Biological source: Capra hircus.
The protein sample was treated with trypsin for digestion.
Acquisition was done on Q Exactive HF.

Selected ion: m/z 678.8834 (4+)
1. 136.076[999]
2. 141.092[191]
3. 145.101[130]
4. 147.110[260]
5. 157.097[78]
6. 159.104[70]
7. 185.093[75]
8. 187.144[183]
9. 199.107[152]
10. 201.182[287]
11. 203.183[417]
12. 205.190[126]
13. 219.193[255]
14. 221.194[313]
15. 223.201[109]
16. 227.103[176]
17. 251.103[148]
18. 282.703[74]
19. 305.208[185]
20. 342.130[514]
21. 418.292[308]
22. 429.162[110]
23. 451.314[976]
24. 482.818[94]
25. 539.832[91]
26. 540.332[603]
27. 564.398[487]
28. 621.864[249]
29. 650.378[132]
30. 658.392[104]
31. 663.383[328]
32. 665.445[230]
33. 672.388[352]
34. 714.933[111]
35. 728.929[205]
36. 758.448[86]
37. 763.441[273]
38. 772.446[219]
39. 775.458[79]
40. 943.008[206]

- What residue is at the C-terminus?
  K, lysine.

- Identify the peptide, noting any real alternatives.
  (itraq8)-LGGK(itraq8)DYTLSPEDYTLK(itraq8) - 0.99

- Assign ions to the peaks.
  136.076	immonium Y
157.097	internal SP-CO
185.093	internal SP
199.107	internal PE-CO
227.103	internal PE
282.703	y2^2+
305.208	tag ion
342.130	internal PED
418.292	b1
451.314	y1
482.818	b4^2+
540.332	b5^2+
564.398	y2
621.864	b6^2+
663.383	b7-H2O^2+
665.445	y3
672.388	b7^2+
728.929	b8^2+
763.441	b9-H2O^2+
772.446	b9^2+
943.008	b12^2+

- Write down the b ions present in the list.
  b1, b4, b5, b6, b7, b8, b9 and b12.

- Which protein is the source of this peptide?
  Cathepsin D (A0A8C2PAX4), residues 305 to 320 (shared; other genes: 6).